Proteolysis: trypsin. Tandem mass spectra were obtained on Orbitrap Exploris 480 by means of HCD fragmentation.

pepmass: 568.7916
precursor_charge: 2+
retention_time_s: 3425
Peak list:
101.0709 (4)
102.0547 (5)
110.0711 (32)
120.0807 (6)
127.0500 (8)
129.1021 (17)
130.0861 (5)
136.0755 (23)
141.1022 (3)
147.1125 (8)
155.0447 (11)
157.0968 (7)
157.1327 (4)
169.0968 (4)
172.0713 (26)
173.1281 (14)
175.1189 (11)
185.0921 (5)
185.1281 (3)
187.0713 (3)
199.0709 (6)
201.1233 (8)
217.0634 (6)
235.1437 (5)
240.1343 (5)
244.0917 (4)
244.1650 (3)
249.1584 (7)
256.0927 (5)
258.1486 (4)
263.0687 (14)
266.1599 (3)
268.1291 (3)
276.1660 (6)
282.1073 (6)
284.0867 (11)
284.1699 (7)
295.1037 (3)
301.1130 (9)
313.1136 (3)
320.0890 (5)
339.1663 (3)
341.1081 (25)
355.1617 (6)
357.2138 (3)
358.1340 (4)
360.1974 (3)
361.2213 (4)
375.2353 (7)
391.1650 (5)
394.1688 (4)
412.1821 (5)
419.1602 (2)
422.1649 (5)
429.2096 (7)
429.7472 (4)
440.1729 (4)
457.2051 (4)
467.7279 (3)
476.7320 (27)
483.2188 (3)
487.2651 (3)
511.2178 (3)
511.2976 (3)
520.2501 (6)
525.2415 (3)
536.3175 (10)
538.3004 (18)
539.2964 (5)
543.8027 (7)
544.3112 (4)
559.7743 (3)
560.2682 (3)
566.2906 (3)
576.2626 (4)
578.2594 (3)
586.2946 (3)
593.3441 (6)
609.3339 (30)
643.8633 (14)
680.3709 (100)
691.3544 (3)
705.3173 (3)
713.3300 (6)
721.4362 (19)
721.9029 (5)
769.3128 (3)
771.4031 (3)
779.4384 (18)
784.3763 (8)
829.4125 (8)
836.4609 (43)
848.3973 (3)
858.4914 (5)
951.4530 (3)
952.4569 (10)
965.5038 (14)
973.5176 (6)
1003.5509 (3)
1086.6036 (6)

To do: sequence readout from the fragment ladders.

The precursor's neutral mass is 1135.569 Da, given m/z 568.7916 and charge 2+.

The y ladder begins at 19.018 (water plus a proton) and is read from the C-terminus:
y1 175.1189: +156.1011 = R
y2 276.1660: +101.0471 = T
y3 375.2353: +99.0693 = V
y4 538.3004: +163.0651 = Y
y5 609.3339: +71.0335 = A
y6 680.3709: +71.0370 = A
y7 779.4384: +99.0675 = V
y8 836.4609: +57.0225 = G
y9 965.5038: +129.0429 = E
From the last y ion up to MH+: 171.07 = a gap that may be G + N (this step gives no order)

Stepping through the b ions from the N-terminus, beginning from a proton (1.007):
b2 172.0713: +171.0640 = a gap that may be G + N (this step gives no order)
b3 301.1130: +129.0417 = E
b4 358.1340: +57.0210 = G
b5 457.2051: +99.0711 = V

Result: [gap 171.0640]EGVAAYVTR, incomplete where a mass is shown.

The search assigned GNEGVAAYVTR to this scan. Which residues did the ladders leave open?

GN accounts for the 171.0640 gap (calc. 171.064).
Total: 1135.562 Da calculated, 1135.569 Da from the precursor.

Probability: 0.99
Peaks accounted for: 175.1189 is y1, 276.1660 is y2, 375.2353 is y3, 538.3004 is y4, 609.3339 is y5, 680.3709 is y6, 779.4384 is y7, 836.4609 is y8, 965.5038 is y9, 172.0713 is b2, 301.1130 is b3, 358.1340 is b4, 457.2051 is b5, 155.0447 is b2-NH3, 284.0867 is b3-NH3, 341.1081 is b4-NH3, 440.1729 is b5-NH3, 511.2178 is b6-NH3, 429.2096 is a5, 560.2682 is precursor-NH3 2+, 129.1021 is internal GV-CO, 157.0968 is internal GV, 173.1281 is internal VT-CO, 187.0713 is internal EG, 201.1233 is internal VT, 244.0917 is internal NE, 102.0547 is imm(E), 136.0755 is imm(Y)
Probably mixed in: M[+15.9949]DGVTVIDHPLVQHK (3+), giving 147.1125 is y1, 263.0687 is b2, 284.1699 is y2, 320.0890 is b3, 419.1602 is b4, 511.2976 is y4, 721.4362 is y6, 858.4914 is y7, 973.5176 is y8, 1086.6036 is y9